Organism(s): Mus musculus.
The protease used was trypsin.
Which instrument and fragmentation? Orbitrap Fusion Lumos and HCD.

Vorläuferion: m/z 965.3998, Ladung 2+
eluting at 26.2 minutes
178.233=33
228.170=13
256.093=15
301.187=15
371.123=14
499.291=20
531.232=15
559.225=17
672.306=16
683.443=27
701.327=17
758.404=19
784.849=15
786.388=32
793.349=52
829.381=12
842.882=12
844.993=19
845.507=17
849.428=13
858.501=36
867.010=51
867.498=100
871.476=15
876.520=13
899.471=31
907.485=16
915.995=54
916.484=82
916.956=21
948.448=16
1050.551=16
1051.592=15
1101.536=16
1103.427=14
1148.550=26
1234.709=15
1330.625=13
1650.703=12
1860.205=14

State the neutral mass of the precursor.
First m/z − 1.00728, then × 2: 1928.785 Da.

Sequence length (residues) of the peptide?
A total of 17 residues.

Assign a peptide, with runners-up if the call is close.
VKGSNYHLSDNDAS(ph)DVE [99%]

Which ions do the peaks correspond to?
793.349 → b15-H3PO4^2
786.388 → b7
899.471 → b8
701.327 → b13^2
1101.536 → b10
871.476 → a8
228.170 → b2
1330.625 → b12
842.882 → b16-H3PO4^2

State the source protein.
Proton myo-inositol cotransporter (Slc2a13, Q3UHK1), residues 621 to 637.

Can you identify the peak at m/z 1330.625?
The m/z 1330.625 peak is b12, meaning the first 12 residues (VKGSNYHLSDND), charge 1+.